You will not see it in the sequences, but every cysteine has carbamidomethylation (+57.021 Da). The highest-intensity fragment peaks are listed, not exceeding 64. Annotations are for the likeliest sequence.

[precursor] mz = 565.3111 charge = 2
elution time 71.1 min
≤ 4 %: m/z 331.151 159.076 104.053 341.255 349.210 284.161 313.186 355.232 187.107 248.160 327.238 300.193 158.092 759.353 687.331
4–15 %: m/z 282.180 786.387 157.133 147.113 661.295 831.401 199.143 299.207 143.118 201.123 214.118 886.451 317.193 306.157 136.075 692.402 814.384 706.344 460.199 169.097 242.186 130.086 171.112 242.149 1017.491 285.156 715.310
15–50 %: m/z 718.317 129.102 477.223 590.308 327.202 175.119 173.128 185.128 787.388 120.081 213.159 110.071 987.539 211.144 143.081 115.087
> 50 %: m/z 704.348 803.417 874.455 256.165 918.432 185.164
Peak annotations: 175.12 y1; 317.19 y3; 477.22 y4; 590.31 y5; 704.35 y6; 803.42 y7; 874.46 y8; 987.54 y9; 143.08 b2; 256.17 b3; 327.20 b4; 158.09 y1-NH3; 460.20 y4-NH3; 786.39 y7-NH3; 115.09 a2; 299.21 a4; 143.12 internal AV-CO; 157.13 internal AL-CO; 171.11 internal AV; 185.13 internal AL; 214.12 internal VN; 285.16 internal AVN; 355.23 internal ALAV
Peptide call: AALAVNICAAR, 0.99
Chemical formula: C47H84N16O14S
Theoretical neutral mass: 1128.6074 Da
Precursor error: +0.3 ppm
Matched intensity: 55%
Measured neutral mass: 1128.608 Da

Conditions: Sample organism: Homo sapiens. The peptides result from digestion with trypsin. For these spectra the fragmentation method was HCD.